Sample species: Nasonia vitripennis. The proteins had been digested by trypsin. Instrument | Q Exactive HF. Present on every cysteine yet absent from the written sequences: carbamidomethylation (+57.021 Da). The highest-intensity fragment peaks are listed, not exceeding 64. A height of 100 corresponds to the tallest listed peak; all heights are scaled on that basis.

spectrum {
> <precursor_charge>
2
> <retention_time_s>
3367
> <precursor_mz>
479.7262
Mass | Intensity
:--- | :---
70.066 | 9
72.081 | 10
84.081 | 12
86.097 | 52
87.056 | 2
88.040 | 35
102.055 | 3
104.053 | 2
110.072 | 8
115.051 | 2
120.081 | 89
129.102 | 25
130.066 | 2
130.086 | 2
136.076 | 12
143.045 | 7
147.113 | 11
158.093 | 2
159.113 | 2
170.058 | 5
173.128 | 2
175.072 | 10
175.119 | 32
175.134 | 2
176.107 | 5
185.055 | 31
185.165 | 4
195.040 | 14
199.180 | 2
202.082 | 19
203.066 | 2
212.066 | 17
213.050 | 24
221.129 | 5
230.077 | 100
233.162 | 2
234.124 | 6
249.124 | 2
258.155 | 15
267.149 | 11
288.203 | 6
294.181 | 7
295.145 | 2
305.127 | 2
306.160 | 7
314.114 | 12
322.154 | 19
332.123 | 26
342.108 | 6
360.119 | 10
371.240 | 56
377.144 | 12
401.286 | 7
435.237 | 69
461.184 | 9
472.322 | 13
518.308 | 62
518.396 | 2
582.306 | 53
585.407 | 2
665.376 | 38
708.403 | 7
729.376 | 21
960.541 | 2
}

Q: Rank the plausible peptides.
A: DNFFIM[+15.9949]R
Chance of being right: 99%
Next best: none in contention

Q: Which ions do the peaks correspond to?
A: 175.119: y1 | 322.154: y2 | 435.237: y3 | 582.306: y4 | 729.376: y5 | 230.077: b2 | 377.144: b3 | 158.093: y1-NH3 | 258.155: y2-CH4SO | 305.127: y2-NH3 | 371.240: y3-CH4SO | 518.308: y4-CH4SO | 665.376: y5-CH4SO | 212.066: b2-H2O | 213.050: b2-NH3 | 360.119: b3-NH3 | 88.040: a1 | 202.082: a2 | 267.149: FF-CO internal | 295.145: FF internal | 86.097: imm L/I | 87.056: imm N | 104.053: imm M | 120.081: imm F

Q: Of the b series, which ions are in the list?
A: b2 and b3.